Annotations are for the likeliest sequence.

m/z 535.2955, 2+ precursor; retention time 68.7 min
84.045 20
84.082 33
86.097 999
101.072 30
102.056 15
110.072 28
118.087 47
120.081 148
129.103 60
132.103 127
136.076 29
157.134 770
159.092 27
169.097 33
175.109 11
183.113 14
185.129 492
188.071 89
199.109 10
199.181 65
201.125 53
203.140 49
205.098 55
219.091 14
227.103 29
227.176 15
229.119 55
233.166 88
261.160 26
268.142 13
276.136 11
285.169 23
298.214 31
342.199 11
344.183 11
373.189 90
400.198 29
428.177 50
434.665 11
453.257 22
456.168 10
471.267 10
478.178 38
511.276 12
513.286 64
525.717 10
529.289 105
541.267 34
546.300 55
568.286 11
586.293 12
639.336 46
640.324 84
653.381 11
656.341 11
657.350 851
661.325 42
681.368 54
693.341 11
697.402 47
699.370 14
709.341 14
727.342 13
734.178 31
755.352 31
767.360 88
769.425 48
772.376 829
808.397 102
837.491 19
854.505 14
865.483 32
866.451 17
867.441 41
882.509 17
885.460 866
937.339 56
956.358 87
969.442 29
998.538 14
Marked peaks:
205.098 → y1
276.136 → y2
373.189 → y3
529.289 → y4
657.350 → y5
772.376 → y6
885.460 → y7
998.538 → y8
185.129 → b2
298.214 → b3
697.402 → b6
511.276 → y4-H2O
640.324 → y5-NH3
755.352 → y6-NH3
157.134 → a2
169.097 → PA internal
199.181 → LL-CO internal
201.125 → LD-CO internal
227.176 → LL internal
229.119 → LD internal
285.169 → QR internal
400.198 → DQR internal
453.257 → QRPA internal
84.045 → immonium Q-NH3
86.097 → immonium L/I
101.072 → immonium Q
159.092 → immonium W
Possible sequences:
#1 ALLDQRPAW (0.99)
Molecular formula: C49H76N14O13 | Intensity explained: 74% | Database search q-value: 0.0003 | Taxon: Homo sapiens | Precursor neutral mass: 1068.576 Da | Order not shown by the fragments: none

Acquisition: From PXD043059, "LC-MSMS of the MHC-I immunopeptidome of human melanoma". The sample is from Homo sapiens. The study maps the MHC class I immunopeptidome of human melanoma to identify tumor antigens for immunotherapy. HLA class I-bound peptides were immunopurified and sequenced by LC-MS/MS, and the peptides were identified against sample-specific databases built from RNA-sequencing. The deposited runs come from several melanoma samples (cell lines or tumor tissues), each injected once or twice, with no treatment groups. Tissue or cell lysis in CHAPS buffer, MHC I immunoprecipitation with W6/32 antibody beads, acid elution, C18 stage-tip peptide isolation; nanoLC-MS/MS on Orbitrap (Q Exactive HF / HF-X), positive mode, data-dependent acquisition. The sample: extract: MHC class I immunoprecipitated peptides. Take into account that no protease digestion was applied to these peptides.